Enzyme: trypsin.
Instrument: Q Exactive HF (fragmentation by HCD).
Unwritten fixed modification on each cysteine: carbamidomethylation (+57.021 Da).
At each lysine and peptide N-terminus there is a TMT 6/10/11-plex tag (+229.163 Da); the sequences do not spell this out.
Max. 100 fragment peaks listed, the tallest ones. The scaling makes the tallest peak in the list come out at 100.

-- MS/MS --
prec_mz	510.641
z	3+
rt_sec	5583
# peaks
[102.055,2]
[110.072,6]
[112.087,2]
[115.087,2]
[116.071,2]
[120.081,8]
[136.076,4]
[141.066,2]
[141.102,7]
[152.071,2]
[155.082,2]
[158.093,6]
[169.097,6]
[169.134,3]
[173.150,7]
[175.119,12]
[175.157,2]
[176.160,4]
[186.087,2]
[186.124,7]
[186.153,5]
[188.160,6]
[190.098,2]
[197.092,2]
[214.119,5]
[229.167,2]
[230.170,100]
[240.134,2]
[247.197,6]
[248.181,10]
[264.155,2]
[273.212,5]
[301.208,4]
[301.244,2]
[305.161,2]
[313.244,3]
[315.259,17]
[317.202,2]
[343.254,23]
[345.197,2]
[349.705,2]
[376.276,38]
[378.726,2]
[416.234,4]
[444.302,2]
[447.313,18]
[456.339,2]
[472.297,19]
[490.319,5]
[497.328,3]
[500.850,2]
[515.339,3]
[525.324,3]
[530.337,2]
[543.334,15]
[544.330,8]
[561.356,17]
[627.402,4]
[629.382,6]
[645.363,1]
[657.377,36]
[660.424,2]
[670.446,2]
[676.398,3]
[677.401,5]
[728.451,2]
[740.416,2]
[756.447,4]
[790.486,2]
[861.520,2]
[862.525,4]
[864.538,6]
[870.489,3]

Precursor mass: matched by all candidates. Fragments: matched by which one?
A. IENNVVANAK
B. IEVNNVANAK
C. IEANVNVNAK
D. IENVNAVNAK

C, that is, IEANVNVNAK. Totals of matched b and y ions: 5 for A, 5 for B, 10 for C and 7 for D.

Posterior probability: 0.99
Peak annotations:
  376.276 y1 +K
  447.313 y2 +A
  561.356 y3 +N
  660.424 y4 +V
  343.254 b1 +I
  472.297 b2 +E
  543.334 b3 +A
  657.377 b4 +N
  756.447 b5 +V
  870.489 b6 +N
  544.330 y3-NH3
  525.324 b3-H2O
  315.259 a1
  444.302 a2
  515.339 a3
  629.382 a4
  728.451 a5
  158.093 int(AN-CO)
  186.087 int(AN)
  186.124 int(NV-CO)
  214.119 int(NV)
  102.055 immonium E
  230.170 cleaved tag